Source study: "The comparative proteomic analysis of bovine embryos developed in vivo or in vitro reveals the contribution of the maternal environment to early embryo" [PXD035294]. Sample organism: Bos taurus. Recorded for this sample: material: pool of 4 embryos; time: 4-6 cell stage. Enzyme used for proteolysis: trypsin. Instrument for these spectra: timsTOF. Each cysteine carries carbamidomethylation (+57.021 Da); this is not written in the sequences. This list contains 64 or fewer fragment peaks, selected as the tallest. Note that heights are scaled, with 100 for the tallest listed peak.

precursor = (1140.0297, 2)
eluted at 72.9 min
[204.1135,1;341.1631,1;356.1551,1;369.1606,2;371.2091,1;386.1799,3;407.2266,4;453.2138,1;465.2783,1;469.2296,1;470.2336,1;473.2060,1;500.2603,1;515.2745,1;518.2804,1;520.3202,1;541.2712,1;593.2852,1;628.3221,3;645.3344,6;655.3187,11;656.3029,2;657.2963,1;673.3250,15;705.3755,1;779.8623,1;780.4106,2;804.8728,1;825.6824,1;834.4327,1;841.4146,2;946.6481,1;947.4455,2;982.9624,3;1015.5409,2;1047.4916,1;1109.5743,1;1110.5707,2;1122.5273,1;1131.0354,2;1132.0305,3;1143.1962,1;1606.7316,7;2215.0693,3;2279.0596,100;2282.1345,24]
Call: WQASSLPADDLCTENAIM[Oxidation]LK (confidence 90%)
Modifications: oxidation on M18 | Calculated mass: 2278.0610 Da | Share of listed intensity explained: 69% | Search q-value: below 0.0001 | Source protein: Cytoplasmic dynein 1 heavy chain 1 (DYNC1H1, E1BDX8) | Organism: Bos taurus | Measured neutral mass: 2278.045 Da | Residues whose order the peaks leave open: W1-Q2, S5-L6, P7-A8, D9-T13, E14-I17, M18-K20
Peaks accounted for:
[204.1135,1 = unassigned;341.1631,1 = unassigned;356.1551,1 = unassigned;369.1606,2 = unassigned;371.2091,1 = unassigned;386.1799,3 = b3+;407.2266,4 = y3+;453.2138,1 = unassigned;465.2783,1 = unassigned;469.2296,1 = unassigned;470.2336,1 = unassigned;473.2060,1 = b4+;500.2603,1 = unassigned;515.2745,1 = unassigned;518.2804,1 = unassigned;520.3202,1 = unassigned;541.2712,1 = unassigned;593.2852,1 = unassigned;628.3221,3 = unassigned;645.3344,6 = a6+;655.3187,11 = b6-H2O+;656.3029,2 = b6-NH3+;657.2963,1 = unassigned;673.3250,15 = b6+;705.3755,1 = unassigned;779.8623,1 = unassigned;780.4106,2 = unassigned;804.8728,1 = unassigned;825.6824,1 = unassigned;834.4327,1 = y7+;841.4146,2 = b8+;946.6481,1 = unassigned;947.4455,2 = y17++;982.9624,3 = y18++;1015.5409,2 = unassigned;1047.4916,1 = unassigned;1109.5743,1 = unassigned;1110.5707,2 = unassigned;1122.5273,1 = unassigned;1131.0354,2 = unassigned;1132.0305,3 = unassigned;1143.1962,1 = unassigned;1606.7316,7 = y14+;2215.0693,3 = unassigned;2279.0596,100 = parent+;2282.1345,24 = unassigned]